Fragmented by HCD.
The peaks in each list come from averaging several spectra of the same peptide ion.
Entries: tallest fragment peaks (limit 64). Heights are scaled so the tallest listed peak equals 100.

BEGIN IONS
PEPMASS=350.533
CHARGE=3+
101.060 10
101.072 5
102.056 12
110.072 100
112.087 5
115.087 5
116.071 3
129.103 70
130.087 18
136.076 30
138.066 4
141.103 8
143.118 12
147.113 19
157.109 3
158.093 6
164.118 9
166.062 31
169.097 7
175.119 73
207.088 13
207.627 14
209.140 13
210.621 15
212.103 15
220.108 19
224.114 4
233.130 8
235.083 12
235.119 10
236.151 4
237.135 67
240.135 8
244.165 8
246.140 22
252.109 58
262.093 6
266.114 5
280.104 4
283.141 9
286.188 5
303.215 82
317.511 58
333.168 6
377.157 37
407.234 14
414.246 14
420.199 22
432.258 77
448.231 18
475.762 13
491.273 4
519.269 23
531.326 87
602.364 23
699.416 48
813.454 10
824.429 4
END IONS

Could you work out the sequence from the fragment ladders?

The precursor has m/z 350.533 and charge 3+, which gives a neutral mass of 1048.577 Da.

The y-ion series, read from the C-terminus, with a start of 19.018 (water plus a proton):
y1 175.119: +156.101 = R
y2 303.215: +128.096 = K
y3 432.258: +129.043 = E
y4 531.326: +99.068 = V
y5 602.364: +71.038 = A
y6 699.416: +97.052 = P
y7 813.454: +114.038 = N
The gap from the last y ion to the whole peptide (MH+) is 236.13, which corresponds to a gap that may be H + V (this step gives no order)

From a start of one proton (1.007), the b ions read from the N-terminal end:
b2 237.135: +236.128 = a gap that may be H + V (this step gives no order)
b4 448.231: +211.096 = a gap that may be N + P (this step gives no order)
b5 519.269: +71.038 = A

Combined: (236.128 Da)NPAVEKR. These steps give only the mass of each gap.

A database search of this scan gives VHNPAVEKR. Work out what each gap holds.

236.128 Da is VH, whose residues add up to 236.127.
Its calculated mass is 1048.578 Da, and the precursor gives 1048.577.

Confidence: very high, 99%
Fragment annotation:
110.072 imm. H
531.326 y4
303.215 y2
432.258 y3
175.119 y1
237.135 b2
317.511 y8^3+
252.109 int. HN
699.416 y6
602.364 y5
519.269 b5
420.199 int. HNPA
448.231 b4
212.103 int. NP
414.246 y3-H2O
407.234 y7^2+
207.627 y3-H2O^2+
475.762 y8^2+
209.140 a2
102.056 imm. E
813.454 y7
283.141 int. NPA
141.103 int. PA-CO
169.097 int. PA
158.093 y1-NH3
333.168 b3-H2O
112.087 imm. R-NH3
286.188 y2-NH3
224.114 int. HN-CO
491.273 a5
157.109 y1-H2O